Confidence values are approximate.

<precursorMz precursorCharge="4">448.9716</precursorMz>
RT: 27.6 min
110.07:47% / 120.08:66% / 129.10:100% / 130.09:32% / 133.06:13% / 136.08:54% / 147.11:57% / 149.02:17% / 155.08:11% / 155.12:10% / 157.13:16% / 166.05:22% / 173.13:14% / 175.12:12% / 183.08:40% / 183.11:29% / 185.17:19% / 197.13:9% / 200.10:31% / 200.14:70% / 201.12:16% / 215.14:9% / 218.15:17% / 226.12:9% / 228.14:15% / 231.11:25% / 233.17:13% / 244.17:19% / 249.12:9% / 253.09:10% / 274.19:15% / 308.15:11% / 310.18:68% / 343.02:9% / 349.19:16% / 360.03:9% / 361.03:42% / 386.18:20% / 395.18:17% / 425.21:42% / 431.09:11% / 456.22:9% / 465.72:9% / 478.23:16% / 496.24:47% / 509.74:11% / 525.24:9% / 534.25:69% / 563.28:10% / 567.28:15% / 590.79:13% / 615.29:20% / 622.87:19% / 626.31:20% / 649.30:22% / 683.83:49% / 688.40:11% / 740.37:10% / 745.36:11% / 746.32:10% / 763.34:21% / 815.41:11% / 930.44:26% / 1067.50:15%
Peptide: AQNLDAIHDTVHEMAK
Estimated confidence: firm
Matched intensity: 47%
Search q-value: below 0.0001
Observed mass: 1791.857 Da
Order not fixed by the main ion series: A1-Q2, T10-V11
Fragment matches:
129.10 y1-H2O+
200.14 y2-H2O+
534.25 y9++
147.11 y1+
683.83 y12++
110.07 imm. H
183.08 b2-NH3+
130.09 y1-NH3+
200.10 b2+
930.44 y8+
615.29 y5+
626.31 y11++
218.15 y2+
478.23 y4+
201.12 y2-NH3+
349.19 y3+
1067.50 y9+
590.79 y10++
308.15 y5++
815.41 y7+
740.37 y13++
525.24 y9-H2O++
456.22 y12+++
465.72 y8++

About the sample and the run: Proteins were subjected to digestion with trypsin. Peptides were fragmented with HCD and the spectra were recorded on Orbitrap Fusion Lumos.